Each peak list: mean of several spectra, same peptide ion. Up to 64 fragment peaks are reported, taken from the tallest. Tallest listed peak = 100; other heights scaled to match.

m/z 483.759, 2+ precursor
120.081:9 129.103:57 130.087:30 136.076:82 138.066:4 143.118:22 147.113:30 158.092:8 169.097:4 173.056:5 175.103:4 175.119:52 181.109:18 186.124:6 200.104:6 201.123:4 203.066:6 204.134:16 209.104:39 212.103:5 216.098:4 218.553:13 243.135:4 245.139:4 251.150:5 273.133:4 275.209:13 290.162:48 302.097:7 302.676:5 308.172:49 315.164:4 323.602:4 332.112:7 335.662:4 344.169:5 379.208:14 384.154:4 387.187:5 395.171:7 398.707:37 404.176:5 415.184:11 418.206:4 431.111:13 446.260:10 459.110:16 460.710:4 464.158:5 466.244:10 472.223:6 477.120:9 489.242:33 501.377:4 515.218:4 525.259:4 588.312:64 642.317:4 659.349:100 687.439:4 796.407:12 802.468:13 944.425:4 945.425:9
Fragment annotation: 659.349 = y_6; 588.312 = y_5; 175.119 = y_1; 308.172 = b_3; 290.162 = b_3-H2O; 209.104 = HA internal; 398.707 = y_7 2+; 489.242 = y_4; 143.118 = a_2; 181.109 = HA-CO internal; 379.208 = b_4; 796.407 = y_7; 158.092 = y_1-NH3; 200.104 = AQ internal; 251.150 = LH internal; 418.206 = y_3; 642.317 = y_6-NH3
Assignment: GLHAVAQDR (confidence 99%)
PTMs: none; Formula: C40H67N15O13; Calculated mass: 965.5043 Da; Bonds covered: 6 of 8; From protein: Periplasmic nitrate reductase (napA, P33937); Residues: 458-466; Species: Escherichia coli

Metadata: The sample analysed here came from Escherichia coli. Fragmentation: HCD.